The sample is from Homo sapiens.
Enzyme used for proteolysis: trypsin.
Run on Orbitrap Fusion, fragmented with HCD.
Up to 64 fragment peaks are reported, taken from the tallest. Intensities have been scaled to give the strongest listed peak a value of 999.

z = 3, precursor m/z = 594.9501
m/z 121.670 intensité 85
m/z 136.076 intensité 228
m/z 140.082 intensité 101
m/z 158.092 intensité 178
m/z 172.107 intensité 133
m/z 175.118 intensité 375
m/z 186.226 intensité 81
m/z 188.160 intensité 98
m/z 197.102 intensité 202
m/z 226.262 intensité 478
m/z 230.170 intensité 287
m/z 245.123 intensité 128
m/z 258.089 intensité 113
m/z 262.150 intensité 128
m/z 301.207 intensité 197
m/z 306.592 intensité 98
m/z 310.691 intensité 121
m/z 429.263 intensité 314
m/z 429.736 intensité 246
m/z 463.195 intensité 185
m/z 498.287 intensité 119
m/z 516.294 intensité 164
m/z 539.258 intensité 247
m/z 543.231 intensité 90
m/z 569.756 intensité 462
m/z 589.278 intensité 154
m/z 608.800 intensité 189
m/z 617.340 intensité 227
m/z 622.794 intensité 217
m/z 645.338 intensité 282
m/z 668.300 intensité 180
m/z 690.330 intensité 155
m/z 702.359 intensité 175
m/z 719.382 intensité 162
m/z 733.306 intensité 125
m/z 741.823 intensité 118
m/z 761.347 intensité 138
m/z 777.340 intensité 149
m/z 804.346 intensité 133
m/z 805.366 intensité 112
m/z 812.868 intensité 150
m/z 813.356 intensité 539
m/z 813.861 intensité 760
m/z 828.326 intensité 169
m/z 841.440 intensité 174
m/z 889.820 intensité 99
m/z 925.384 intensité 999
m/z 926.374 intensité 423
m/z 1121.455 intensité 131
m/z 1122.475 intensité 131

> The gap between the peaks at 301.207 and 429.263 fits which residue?
Gap: 128.056 | Match: glutamine (Q) | Residue mass: 128.059

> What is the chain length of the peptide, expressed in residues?
Its length is 13 residues.

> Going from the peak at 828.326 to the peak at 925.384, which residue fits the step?
The gap amounts to 97.058; the matching residue is proline (P) at residue mass 97.053.

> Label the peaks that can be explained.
{"y1 +R": 175.118, "y2 +S": 262.150, "y4 +YN": 539.258, "y5 +E": 668.300, "y6 +C[+57.0215]": 828.326, "y7 +P": 925.384, "y7(2+)": 463.195, "y9(2+) +GR": 569.756, "y12(2+) +QSE": 741.823, "b1 +[+229.1629]-A": 301.207, "b2 +Q": 429.263, "b3 +S": 516.294, "b4 +E": 645.338, "b5 +G": 702.359, "b6(2+) +R": 429.736, "b9(2+) +PC[+57.0215]E": 622.794, "b11(2+) +YN": 761.347, "y1-NH3": 158.092, "y2-NH3": 245.123, "y12-NH3(2+)": 733.306, "b3-H2O": 498.287, "b6-NH3": 841.440, "a4": 617.340, "p-NH3(3+)": 589.278, "int(PC[+57.0215])": 258.089, "int(RPC[+57.0215]E)": 543.231, "imm. Y": 136.076, "intact tag": 230.170}

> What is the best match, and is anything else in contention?
[+229.1629]-AQSEGRPC[+57.0215]EYNSR
Probability: 99%

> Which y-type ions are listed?
y1, y2, y4, y5, y6, y7, y9 and y12.

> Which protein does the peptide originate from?
CCN family member 1 (CCN1, O00622), residues 93 to 105.